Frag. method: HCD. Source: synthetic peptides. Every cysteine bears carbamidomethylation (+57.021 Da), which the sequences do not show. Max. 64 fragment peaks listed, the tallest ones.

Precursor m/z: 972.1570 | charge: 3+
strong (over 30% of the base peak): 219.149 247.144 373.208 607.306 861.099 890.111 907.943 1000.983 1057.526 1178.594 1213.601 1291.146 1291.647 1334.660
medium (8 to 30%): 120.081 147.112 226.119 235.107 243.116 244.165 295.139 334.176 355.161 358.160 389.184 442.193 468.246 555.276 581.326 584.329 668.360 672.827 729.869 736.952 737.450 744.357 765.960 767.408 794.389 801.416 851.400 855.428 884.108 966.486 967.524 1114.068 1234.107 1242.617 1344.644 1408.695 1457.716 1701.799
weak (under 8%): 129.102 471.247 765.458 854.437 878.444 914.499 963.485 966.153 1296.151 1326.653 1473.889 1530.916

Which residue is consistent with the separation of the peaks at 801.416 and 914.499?
Spacing 113.083 -> leucine or isoleucine (L/I), residue mass 113.084.

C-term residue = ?
K, that is, lysine.

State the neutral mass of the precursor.
By the relation M = (m/z − 1.00728) × 3, M is 2913.449 Da.

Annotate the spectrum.
147.112 -> y1 +K; 373.208 -> y3 +PE; 1213.601 -> y10; 607.306 -> y10++; 1344.644 -> y11 +M; 672.827 -> y11++; 1701.799 -> y14 +DEL; 851.400 -> y14++; 907.943 -> y15++ +L; 1000.983 -> y16++ +W; 1057.526 -> y17++ +L; 1114.068 -> y18++ +L; 1178.594 -> y19++ +E; 1242.617 -> y20++ +Q; 1291.146 -> y21++ +P; 861.099 -> y21+++; 1334.660 -> y22++ +S; 890.111 -> y22+++; 247.144 -> b2 +VF; 334.176 -> b3 +S; 801.416 -> b7; 914.499 -> b8 +L; 1457.716 -> b12; 129.102 -> y1-H2O; 1234.107 -> y20-NH3++; 219.149 -> a2; 966.153 -> precursor-H2O+++; 966.486 -> precursor-NH3+++; 226.119 -> int PQ; 235.107 -> int FS; 355.161 -> int PQE; 358.160 -> int LDE; 442.193 -> int SPQE; 468.246 -> int PQEL; 471.247 -> int LDEL; 581.326 -> int PQELL; 767.408 -> int PQELLW; 120.081 -> imm(F); 1291.647 -> y21++ 13C

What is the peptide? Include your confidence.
{"VFSPQELLWLDELMPEEERSIPEK": "99%"}